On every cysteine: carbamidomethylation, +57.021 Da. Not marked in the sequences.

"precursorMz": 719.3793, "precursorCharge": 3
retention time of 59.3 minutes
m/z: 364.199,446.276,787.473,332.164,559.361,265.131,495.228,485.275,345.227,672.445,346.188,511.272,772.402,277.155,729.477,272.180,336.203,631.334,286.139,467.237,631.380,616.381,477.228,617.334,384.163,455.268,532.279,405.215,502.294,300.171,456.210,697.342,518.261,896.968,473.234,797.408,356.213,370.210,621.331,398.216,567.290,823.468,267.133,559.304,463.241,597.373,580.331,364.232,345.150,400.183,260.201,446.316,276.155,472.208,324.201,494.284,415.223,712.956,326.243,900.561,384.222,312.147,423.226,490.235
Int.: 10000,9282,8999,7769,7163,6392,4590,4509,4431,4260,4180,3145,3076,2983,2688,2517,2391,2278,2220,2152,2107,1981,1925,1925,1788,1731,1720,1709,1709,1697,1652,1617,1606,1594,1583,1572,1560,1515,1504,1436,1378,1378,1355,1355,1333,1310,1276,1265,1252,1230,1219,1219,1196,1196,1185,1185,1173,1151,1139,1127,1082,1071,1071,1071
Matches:
- (fo)-HVVFGEVVEGMDVVKNIEK (unlikely, 30%)
Neutral mass: 2155.116 Da
Peak labels: 276.16: y2, 631.38: y5, 631.33: y11²⁺, 896.97: y16²⁺, 265.13: b2, 364.20: b3, 511.27: b4, 697.34: b6, 485.28: y4-H2O, 346.19: b3-H2O, 336.20: a3, 286.14: internal-GEV

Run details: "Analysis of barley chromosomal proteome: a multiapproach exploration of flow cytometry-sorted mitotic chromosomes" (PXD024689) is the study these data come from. Sample organism: Hordeum vulgare. Conditions of this sample: strain: Morex. Proteolytic enzyme: trypsin. Measured on maXis.